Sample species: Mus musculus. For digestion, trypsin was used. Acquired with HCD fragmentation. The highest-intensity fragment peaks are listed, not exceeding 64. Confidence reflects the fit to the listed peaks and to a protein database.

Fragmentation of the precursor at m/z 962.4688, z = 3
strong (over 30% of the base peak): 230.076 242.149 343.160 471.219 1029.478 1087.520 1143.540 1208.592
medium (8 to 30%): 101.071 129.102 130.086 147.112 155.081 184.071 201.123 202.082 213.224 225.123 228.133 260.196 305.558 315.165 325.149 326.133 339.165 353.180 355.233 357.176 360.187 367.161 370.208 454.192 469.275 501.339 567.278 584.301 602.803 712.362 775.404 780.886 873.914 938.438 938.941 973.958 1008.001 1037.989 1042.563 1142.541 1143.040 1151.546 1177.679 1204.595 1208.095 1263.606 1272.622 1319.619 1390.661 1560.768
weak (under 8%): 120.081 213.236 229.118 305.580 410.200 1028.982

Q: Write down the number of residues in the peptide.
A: Residue count: 26.

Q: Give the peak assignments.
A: b3 = 343.160, b2 = 230.076, int. LQ = 242.149, y22^2 isotope = 1208.592, b4 = 471.219, y20^2 = 1087.520, y19-NH3^2 = 1029.478, y21-NH3^2 isotope = 1143.540, y14^2 = 780.886, y22^2 = 1208.095, y18^2 = 973.958, b5 = 584.301, y19^2 = 1037.989, y4 = 501.339, y10 = 1204.595, y21^2 = 1151.546, y1 = 147.112, y21-NH3^2 = 1143.040, y17^2 isotope = 938.941, y1-H2O = 129.102, imm(Q) = 101.071, a3 = 315.165, y14 = 1560.768, a2 = 202.082, y6^2 = 360.187, y2 = 260.196, b4-NH3 = 454.192, y12 = 1390.661, y17^2 = 938.438, b3-H2O = 325.149, int. QV = 228.133, y21-H2O^2 = 1142.541, y23-NH3^2 = 1263.606, b3-NH3 = 326.133, y16^2 = 873.914, y10^2 = 602.803, b6 = 712.362, y1-NH3 = 130.086, y9^2 = 567.278, int. DL-CO = 201.123, int. QLQV = 469.275, int. LQL = 355.233, int. QLQ = 370.208, int. DLQ = 357.176, y11 = 1319.619, y19-H2O^2 = 1028.982, int. DL = 229.118

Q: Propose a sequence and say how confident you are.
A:
1) NDLQLQVQAEADGLADAEERCDQLIK, confident

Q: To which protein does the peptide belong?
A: Myosin-4 (Myh4, Q5SX39), residues 889 to 914.